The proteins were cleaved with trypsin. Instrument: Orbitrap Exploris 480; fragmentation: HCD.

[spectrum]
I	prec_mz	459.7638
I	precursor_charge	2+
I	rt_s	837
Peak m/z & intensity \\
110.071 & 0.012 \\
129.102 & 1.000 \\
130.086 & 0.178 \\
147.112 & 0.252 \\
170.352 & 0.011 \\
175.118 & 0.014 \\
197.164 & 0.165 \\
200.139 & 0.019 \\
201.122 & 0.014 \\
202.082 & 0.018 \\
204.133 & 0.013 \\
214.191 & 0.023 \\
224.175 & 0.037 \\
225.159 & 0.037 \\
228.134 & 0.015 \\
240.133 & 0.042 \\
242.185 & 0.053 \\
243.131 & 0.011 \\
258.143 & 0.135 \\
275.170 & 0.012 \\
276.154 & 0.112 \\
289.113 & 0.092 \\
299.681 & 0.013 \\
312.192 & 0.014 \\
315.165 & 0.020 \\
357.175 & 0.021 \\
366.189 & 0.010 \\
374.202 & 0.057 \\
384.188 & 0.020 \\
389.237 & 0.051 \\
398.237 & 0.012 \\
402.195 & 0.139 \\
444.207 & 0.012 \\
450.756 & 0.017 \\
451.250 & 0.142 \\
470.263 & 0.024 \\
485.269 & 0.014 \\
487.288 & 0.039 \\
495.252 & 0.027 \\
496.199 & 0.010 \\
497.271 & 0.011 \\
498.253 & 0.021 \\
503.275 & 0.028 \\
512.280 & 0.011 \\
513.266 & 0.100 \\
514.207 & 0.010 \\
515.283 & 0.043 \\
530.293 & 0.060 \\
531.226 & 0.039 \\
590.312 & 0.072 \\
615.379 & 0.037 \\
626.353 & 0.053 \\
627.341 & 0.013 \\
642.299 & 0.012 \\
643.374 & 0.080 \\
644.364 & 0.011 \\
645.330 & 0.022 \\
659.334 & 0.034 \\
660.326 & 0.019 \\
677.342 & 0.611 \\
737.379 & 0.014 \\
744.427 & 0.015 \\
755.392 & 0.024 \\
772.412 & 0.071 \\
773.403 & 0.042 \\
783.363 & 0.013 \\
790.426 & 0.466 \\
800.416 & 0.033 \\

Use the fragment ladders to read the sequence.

Converting the precursor at m/z 459.7638 (2+) to neutral mass gives 917.513 Da.

Reading the y ions from the C-terminus, with water plus a proton (19.018) as the start:
y1 147.112: +128.094 = K
y2 276.154: +129.042 = E
y3 389.237: +113.083 = L/I
y4 503.275: +114.038 = N
y5 590.312: +87.037 = S
y6 677.342: +87.030 = S
y7 790.426: +113.084 = L/I
Gap from the last y ion to MH+: 128.09 = K

b series, N-terminal residue first, counted from a proton (1.007):
b2 242.185: +241.178 = perhaps K + L/I (order unknown)
b? 530.293: +288.108 = perhaps C(+57.02) + K, or C(+57.02) + Q (order unknown)
b? 643.374: +113.081 = L/I
b? 772.412: +129.038 = E
Delta (MH+ - H2O - last b): 128.10 = K

This spectrum was matched to KLSSNIEK, which has a computed mass of 917.518 Da. The masses do not tell L from I, so that choice is not read from the ladders.

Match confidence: 99%
Matched peaks: y1-H2O = 129.102; y6 = 677.342; y7 = 790.426; y1 = 147.112; y1-NH3 = 130.086; prec-NH3(2+) = 451.250; int. LSSN = 402.195; y2-H2O = 258.143; y2 = 276.154; b5-NH3 = 513.266; int. SSN = 289.113; b6 = 643.374; y5 = 590.312; b7 = 772.412; b5 = 530.293; b2 = 242.185; b6-NH3 = 626.353; y3 = 389.237; y7-NH3 = 773.403; b2-NH3 = 225.159; a6 = 615.379; b2-H2O = 224.175; y6-H2O = 659.334; y4 = 503.275; b7-NH3 = 755.392; a2 = 214.191; int. NIE = 357.175; int. SNI = 315.165; int. NI-CO = 200.139; int. SN = 202.082; prec-H2O(2+) = 450.756; int. NI = 228.134; int. LS = 201.122; y4-H2O = 485.269; b3-NH3 = 312.192; int. SNIE = 444.207; b4-H2O = 398.237; b5-H2O = 512.280; int. IE = 243.131